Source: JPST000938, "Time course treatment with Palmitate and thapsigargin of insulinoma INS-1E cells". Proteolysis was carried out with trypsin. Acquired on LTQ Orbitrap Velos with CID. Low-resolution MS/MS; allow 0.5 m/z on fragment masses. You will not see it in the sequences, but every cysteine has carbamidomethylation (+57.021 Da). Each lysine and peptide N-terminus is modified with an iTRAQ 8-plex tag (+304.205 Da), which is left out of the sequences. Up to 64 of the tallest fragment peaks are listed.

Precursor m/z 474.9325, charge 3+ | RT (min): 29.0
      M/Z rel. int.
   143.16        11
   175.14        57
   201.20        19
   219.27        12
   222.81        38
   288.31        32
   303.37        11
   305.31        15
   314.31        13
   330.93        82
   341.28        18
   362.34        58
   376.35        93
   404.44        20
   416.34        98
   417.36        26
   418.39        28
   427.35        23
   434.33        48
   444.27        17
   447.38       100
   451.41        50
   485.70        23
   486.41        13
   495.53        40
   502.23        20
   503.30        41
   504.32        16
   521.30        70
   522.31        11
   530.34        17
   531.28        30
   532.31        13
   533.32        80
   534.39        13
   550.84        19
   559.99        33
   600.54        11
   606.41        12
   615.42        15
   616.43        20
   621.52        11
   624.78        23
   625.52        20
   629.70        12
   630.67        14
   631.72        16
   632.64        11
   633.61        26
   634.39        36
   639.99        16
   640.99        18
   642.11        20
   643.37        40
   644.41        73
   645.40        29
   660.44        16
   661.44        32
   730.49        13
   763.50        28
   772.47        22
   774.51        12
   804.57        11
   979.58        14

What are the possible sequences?
ESIESEIRR (near certain, 99%)

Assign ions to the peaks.
y5++ at 330.93, b2 at 521.30, y1 at 175.14, b1 at 434.33, b2-H2O at 503.30, y8++ at 495.53, y3++ at 222.81, b3 at 634.39, b4 at 763.50, b8++ at 624.78, y3 at 444.27, y5 at 660.44, b2-H2O isotope at 504.32, b6 at 979.58, y8-H2O++ at 486.41, a3 at 606.41, b2 isotope at 522.31

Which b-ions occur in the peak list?
b1, b2, b3, b4, b6 and b8.

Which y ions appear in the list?
y1, y3, y5 and y8.

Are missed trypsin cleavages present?
Missed after R8; count 1.

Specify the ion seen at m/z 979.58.
The ion observed at m/z 979.58 is b6. It represents the first 6 residues (ESIESE), charge 1+.